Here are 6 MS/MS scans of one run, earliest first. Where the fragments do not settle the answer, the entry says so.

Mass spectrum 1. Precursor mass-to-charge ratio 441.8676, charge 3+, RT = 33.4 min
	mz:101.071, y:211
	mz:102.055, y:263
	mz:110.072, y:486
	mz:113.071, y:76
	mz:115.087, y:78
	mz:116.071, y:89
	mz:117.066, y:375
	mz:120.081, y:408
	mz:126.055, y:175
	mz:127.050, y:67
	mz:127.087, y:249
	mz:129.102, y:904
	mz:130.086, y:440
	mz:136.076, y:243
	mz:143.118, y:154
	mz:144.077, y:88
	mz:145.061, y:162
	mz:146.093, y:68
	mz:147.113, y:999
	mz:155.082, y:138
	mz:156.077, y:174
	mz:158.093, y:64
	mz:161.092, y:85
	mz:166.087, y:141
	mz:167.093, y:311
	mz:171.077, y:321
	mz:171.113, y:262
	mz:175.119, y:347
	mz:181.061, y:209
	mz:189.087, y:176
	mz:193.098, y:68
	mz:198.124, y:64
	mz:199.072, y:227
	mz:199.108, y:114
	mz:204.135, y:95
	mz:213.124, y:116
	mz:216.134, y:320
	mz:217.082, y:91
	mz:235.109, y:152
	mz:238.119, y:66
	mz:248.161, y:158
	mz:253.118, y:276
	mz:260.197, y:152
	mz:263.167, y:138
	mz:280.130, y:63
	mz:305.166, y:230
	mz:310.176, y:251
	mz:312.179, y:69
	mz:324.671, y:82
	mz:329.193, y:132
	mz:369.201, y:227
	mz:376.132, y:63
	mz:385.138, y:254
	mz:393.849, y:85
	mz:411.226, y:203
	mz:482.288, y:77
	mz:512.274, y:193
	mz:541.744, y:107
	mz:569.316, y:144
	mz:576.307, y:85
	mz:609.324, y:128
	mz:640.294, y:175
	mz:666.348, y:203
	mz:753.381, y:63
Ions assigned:
* 102.06 = imm. E
* 110.07 = imm. H
* 117.07 = a2
* 127.05 = b2-H2O
* 145.06 = b2
* 158.09 = y1-NH3
* 175.12 = y1
* 369.20 = y2
* 393.85 = y9 3+
* 482.29 = y3
* 541.74 = y8 2+
* 569.32 = y4
Assignment: SGPHC[Carbamidomethyl]SESIH[Carbamidomethyl]R
Reliability: 75%
Measured neutral mass: 1322.581 Da

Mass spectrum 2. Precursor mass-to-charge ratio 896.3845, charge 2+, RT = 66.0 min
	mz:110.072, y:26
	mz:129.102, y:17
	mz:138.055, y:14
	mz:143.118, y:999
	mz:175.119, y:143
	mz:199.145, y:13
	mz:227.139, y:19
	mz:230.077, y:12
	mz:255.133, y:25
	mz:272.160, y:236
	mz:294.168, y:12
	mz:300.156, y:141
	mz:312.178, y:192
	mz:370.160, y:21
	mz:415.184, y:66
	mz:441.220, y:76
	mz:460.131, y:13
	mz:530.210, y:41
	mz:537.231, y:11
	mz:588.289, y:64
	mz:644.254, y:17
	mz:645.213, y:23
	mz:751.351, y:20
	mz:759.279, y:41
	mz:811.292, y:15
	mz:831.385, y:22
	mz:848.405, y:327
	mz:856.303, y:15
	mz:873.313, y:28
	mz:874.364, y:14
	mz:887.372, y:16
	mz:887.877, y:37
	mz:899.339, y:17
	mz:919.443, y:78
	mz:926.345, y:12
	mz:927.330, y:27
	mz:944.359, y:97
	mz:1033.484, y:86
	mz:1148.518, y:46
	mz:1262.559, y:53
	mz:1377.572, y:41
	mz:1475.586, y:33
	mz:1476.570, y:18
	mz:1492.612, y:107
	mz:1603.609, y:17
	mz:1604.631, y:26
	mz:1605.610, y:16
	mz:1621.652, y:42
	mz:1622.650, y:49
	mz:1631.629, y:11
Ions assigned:
* 110.07 = imm. H
* 143.12 = a1
* 175.12 = y1
* 230.08 = internal DN
* 272.16 = a2
* 294.17 = y2-H2O
* 300.16 = b2
* 312.18 = y2
* 415.18 = b3
* 441.22 = y3
* 460.13 = internal DDND
* 530.21 = b4
* 537.23 = internal PYFE
* 588.29 = y4
* 644.25 = b5
* 751.35 = y5
* 759.28 = b6
* 831.39 = y6-NH3
* 848.41 = y6
* 856.30 = b7-NH3
* 887.37 = precursor-H2O 2+
* 887.88 = precursor-NH3 2+
* 919.44 = y7
* 926.35 = b8-H2O
* 927.33 = b8-NH3
* 944.36 = b8
* 1033.48 = y8
* 1148.52 = y9
* 1262.56 = y10
* 1377.57 = y11
* 1475.59 = y12-NH3
* 1492.61 = y12
* 1604.63 = y13-NH3
* 1621.65 = y13
* 1622.65 = y13 isotope
Assignment: [Carbamidomethyl]-IEDDNDNAPYFEHR
Reliability: 70%
Measured neutral mass: 1790.754 Da

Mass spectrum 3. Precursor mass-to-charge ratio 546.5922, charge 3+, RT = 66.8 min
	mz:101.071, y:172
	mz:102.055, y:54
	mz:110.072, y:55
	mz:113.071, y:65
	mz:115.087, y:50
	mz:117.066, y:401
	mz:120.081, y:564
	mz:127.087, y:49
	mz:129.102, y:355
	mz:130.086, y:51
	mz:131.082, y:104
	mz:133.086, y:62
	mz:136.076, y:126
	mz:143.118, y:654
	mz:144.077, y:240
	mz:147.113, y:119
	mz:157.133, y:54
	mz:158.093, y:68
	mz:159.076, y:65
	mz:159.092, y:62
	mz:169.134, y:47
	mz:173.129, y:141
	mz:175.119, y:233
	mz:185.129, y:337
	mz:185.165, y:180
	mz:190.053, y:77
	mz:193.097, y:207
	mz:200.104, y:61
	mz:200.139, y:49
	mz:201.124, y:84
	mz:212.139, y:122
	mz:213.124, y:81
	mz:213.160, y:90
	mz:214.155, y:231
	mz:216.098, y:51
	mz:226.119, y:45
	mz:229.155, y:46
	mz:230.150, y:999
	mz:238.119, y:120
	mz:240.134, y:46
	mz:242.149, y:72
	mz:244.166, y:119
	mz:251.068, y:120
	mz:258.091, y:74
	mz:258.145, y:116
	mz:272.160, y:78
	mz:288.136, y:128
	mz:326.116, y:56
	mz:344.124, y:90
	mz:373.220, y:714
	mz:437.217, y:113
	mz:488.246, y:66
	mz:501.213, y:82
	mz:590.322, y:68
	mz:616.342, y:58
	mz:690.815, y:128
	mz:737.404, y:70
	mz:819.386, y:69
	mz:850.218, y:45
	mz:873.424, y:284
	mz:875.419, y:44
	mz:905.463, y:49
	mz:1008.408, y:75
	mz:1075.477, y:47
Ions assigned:
* 117.07 = a1
* 120.08 = imm. F
* 131.08 = internal GT-CO
* 158.09 = y1-NH3
* 159.08 = internal GT
* 175.12 = y1
* 230.15 = a2
* 240.13 = b2-H2O
* 258.09 = internal PC[Carbamidomethyl]
* 258.15 = b2
* 272.16 = internal IGT
* 373.22 = y3
* 437.22 = y7 2+
* 488.25 = y4
* 501.21 = internal DPC[Carbamidomethyl]K
* 616.34 = y5
* 690.82 = y12 2+
* 819.39 = precursor 2+
* 873.42 = y7
* 1075.48 = y9
Assignment: [Carbamidomethyl]-SIGTFSDPC[Carbamidomethyl]KDPTR
Reliability: 55%
Measured neutral mass: 1636.755 Da

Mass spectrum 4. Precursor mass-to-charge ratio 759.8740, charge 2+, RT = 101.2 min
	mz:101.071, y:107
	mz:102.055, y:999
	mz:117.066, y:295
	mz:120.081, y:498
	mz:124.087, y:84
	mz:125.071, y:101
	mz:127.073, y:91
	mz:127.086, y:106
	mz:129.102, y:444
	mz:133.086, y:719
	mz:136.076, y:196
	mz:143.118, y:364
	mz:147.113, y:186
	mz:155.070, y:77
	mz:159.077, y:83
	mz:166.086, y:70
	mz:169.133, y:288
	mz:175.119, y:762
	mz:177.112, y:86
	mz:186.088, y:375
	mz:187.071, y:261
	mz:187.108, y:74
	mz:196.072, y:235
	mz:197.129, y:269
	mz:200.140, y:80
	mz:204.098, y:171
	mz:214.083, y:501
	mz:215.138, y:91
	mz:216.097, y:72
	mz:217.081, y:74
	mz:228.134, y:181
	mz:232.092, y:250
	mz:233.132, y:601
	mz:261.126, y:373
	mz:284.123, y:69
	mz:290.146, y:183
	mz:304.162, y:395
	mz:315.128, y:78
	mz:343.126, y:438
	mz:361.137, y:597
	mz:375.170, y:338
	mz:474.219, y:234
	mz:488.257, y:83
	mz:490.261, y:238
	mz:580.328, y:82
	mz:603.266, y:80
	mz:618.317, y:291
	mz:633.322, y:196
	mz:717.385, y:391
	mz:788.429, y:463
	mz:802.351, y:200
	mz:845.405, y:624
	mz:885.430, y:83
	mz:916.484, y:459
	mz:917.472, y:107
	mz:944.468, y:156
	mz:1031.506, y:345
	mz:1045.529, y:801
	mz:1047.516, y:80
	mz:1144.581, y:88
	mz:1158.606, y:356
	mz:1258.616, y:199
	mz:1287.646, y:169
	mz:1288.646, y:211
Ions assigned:
* 101.07 = imm. Q
* 102.06 = imm. E
* 117.07 = a1
* 175.12 = y1
* 200.14 = internal VQ-CO
* 204.10 = a2
* 214.08 = b2-H2O
* 216.10 = internal QS
* 217.08 = internal SE
* 228.13 = internal VQ
* 232.09 = b2
* 290.15 = y2
* 343.13 = b3-H2O
* 361.14 = b3
* 474.22 = b4
* 490.26 = y4
* 603.27 = b5
* 618.32 = y5
* 717.39 = y6
* 788.43 = y7
* 802.35 = b7
* 916.48 = y8
* 1045.53 = y9
* 1158.61 = y10
* 1287.65 = y11
* 1288.65 = y11 isotope
Assignment: [Carbamidomethyl]-SSEIEQAVQSLDR
Reliability: 70%
Measured neutral mass: 1517.733 Da

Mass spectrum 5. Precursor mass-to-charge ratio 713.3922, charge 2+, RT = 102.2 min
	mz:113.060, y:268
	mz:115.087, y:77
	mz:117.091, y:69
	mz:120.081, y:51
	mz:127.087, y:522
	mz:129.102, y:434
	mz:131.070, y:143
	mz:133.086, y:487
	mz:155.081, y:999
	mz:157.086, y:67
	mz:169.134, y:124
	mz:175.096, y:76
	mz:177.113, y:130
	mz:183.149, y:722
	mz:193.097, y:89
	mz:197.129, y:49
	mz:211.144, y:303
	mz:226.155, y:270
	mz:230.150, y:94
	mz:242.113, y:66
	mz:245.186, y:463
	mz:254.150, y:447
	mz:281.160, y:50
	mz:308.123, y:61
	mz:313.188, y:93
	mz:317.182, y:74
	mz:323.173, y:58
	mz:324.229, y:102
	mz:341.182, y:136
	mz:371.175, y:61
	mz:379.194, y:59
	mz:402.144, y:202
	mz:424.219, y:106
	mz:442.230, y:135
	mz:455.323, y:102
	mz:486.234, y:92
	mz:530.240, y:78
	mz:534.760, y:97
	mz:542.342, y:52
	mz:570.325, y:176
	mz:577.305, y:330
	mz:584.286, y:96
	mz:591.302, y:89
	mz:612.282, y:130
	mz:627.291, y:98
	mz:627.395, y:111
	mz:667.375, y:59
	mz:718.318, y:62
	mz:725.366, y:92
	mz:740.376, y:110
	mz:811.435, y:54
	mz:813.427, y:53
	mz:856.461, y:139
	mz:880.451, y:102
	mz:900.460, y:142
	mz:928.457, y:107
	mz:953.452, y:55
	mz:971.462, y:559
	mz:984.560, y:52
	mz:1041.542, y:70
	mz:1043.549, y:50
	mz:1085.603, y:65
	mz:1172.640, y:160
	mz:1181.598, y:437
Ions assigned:
* 127.09 = a2
* 155.08 = b2
* 169.13 = internal PV-CO
* 183.15 = internal PI-CO
* 197.13 = internal PV
* 211.14 = internal PI
* 226.16 = a3
* 230.15 = internal TK
* 242.11 = internal PGS
* 245.19 = y2
* 254.15 = b3
* 313.19 = a4
* 317.18 = internal STK
* 323.17 = b4-H2O
* 324.23 = internal PII
* 341.18 = b4
* 371.18 = internal C[Carbamidomethyl]PI
* 402.14 = internal PGSC[Carbamidomethyl]
* 424.22 = b5-H2O
* 442.23 = b5
* 455.32 = y4
* 486.23 = b10 2+
* 534.76 = b11 2+
* 570.33 = b6
* 591.30 = b12 2+
* 612.28 = internal PGSC[Carbamidomethyl]PI
* 667.38 = b7
* 811.44 = b9
* 856.46 = y8
* 953.45 = b10-H2O
* 971.46 = b10
* 984.56 = y9
* 1085.60 = y10
* 1172.64 = y11
* 1181.60 = b12
Assignment: GPVSTKPGSC[Carbamidomethyl]PIIL
Reliability: 99%
Measured neutral mass: 1424.770 Da

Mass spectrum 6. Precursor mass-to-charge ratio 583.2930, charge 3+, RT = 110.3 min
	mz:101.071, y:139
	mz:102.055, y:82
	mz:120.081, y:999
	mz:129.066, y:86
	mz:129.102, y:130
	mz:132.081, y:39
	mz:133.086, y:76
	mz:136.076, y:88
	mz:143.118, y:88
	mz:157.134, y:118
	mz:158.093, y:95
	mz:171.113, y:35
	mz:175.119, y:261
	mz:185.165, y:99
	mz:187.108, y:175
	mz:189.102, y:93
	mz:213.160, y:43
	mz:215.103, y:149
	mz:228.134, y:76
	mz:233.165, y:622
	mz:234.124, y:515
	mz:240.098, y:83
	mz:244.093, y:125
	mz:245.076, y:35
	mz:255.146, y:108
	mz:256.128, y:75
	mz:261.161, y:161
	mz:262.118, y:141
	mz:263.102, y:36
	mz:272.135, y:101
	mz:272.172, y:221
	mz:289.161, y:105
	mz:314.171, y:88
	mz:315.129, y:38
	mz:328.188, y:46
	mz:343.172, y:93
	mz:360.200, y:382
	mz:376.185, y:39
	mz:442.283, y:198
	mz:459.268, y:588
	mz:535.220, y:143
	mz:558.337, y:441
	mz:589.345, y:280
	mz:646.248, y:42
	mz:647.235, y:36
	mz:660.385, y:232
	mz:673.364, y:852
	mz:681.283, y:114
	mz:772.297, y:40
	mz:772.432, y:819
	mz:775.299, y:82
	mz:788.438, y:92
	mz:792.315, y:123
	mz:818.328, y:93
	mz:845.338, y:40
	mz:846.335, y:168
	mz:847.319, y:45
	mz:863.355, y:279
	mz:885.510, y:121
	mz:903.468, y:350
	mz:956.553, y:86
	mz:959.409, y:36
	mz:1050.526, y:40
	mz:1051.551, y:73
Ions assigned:
* 101.07 = imm. Q
* 102.06 = imm. E
* 120.08 = imm. F
* 143.12 = internal VA-CO
* 158.09 = y1-NH3
* 171.11 = internal VA
* 175.12 = y1
* 185.17 = internal IV-CO
* 187.11 = internal VD-CO
* 213.16 = internal IV
* 215.10 = internal VD
* 234.12 = a2
* 245.08 = internal DE
* 262.12 = b2
* 272.14 = y2-NH3
* 289.16 = y2
* 314.17 = internal VDV
* 328.19 = internal IVD
* 343.17 = y3-NH3
* 360.20 = y3
* 459.27 = y4
* 535.22 = b5
* 558.34 = y5
* 646.25 = b6-H2O
* 673.36 = y6
* 772.43 = y7
* 792.32 = b7
* 845.34 = b8-H2O
* 846.34 = b8-NH3
* 863.36 = b8
* 885.51 = y8
* 956.55 = y9
* 959.41 = b9-NH3
Assignment: [Carbamidomethyl]-GFGTDEQAIVDVVANR
Reliability: 55%
Measured neutral mass: 1746.857 Da

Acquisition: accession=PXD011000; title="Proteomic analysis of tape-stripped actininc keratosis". Organism(s): Homo sapiens. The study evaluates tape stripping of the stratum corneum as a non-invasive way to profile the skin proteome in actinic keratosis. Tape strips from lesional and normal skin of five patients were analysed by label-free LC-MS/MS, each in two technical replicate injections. Recorded for this sample: material: skin stratum corneum (tape strip); clinical group: actinic keratosis lesion. The protein sample was treated with trypsin for digestion. The fragmentation method was HCD, and the measurements were made on Q Exactive.